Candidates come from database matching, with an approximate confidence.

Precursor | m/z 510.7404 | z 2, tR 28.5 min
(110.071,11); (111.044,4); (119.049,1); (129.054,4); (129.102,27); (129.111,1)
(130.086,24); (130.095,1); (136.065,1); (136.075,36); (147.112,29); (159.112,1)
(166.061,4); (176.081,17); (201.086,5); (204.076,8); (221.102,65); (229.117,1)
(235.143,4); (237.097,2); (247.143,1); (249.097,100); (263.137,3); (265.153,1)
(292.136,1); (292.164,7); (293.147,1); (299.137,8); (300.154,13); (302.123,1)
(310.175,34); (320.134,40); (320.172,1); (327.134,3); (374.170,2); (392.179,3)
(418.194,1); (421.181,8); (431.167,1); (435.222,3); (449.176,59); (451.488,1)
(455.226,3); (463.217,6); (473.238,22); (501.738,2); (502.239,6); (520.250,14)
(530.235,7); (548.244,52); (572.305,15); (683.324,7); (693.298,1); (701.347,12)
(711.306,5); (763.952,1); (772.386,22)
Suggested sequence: [-17.0265]-QHAEVYYK, probability 0.99
Elemental formula: C48H65N11O14 | Calculated monoisotopic mass: 1019.4712 Da | Error: -4.9 ppm | Backbone bonds with an ion: 7 of 7 | Precursor neutral mass: 1019.466 Da
Assignments:
* 110.071 = immonium H
* 129.102 = y(1)-18
* 130.086 = y(1)-17
* 136.075 = immonium Y
* 147.112 = y(1)
* 201.086 = int. AE
* 221.102 = a(2)
* 229.117 = int. EV
* 235.143 = int. VY-28
* 249.097 = b(2)
* 263.137 = int. VY
* 292.136 = a(3)
* 292.164 = y(2)-18
* 293.147 = y(2)-17
* 299.137 = int. YY-28
* 300.154 = int. AEV
* 302.123 = b(3)-18
* 310.175 = y(2)
* 320.134 = b(3)
* 327.134 = int. YY
* 374.170 = int. EVY-18
* 392.179 = int. EVY
* 421.181 = a(4)
* 431.167 = b(4)-18
* 449.176 = b(4)
* 455.226 = y(7)^2
* 463.217 = int. AEVY
* 473.238 = y(3)
* 501.738 = precursor-18^2
* 520.250 = a(5)
* 530.235 = b(5)-18
* 548.244 = b(5)
* 572.305 = y(4)
* 693.298 = b(6)-18
* 701.347 = y(5)
* 711.306 = b(6)
* 772.386 = y(6)

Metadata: Organism(s): Homo sapiens. How were the ions fragmented? By HCD.